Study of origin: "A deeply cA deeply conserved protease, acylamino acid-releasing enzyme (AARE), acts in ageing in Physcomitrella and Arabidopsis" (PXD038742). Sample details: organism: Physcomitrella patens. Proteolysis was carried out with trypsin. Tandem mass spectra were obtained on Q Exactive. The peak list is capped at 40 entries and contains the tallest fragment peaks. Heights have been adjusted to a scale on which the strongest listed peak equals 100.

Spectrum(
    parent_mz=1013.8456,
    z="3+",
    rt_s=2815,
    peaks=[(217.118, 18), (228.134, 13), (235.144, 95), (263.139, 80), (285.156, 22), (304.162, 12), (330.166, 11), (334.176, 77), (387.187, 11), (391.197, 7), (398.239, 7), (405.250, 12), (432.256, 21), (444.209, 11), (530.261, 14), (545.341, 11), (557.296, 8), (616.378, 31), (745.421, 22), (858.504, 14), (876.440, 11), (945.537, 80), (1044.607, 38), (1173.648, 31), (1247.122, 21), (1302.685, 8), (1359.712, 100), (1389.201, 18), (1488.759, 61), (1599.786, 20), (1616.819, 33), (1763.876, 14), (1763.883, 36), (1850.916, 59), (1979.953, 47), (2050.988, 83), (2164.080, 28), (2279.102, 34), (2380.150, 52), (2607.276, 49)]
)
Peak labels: 228.134 int NL | 235.144 a2 | 263.139 b2 | 285.156 int AVN | 304.162 y2 | 330.166 int LTD | 334.176 b3 | 398.239 int AVNL | 432.256 y3 | 444.209 int NLTD | 530.261 b5-NH3 | 545.341 y4 | 616.378 y5 | 745.421 y6 | 858.504 y7 | 876.440 b8 | 945.537 y8 | 1044.607 y9 | 1173.648 y10 | 1247.122 y22²⁺ | 1302.685 y11 | 1359.712 y12 | 1389.201 y25²⁺ | 1488.759 y13 | 1599.786 y14-NH3 | 1616.819 y14 | 1763.883 y15 | 1850.916 y16 | 1979.953 y17 | 2050.988 y18 | 2164.080 y19 | 2279.102 y20 | 2380.150 y21 | 2607.276 y23
Candidate sequences:
- YVAVNLTDIAESFQEGEEVSLEALKER, 0.99
Mods: none
Chemical formula: C133H211N33O48
Monoisotopic mass: 3038.5084 Da
Intensity explained: 95%
Bond coverage: 24 of 26
From protein: Large ribosomal subunit protein uL15/eL18 domain-containing protein (LOC112285823, A0A2K1K7V4)
Protein positions: 156-182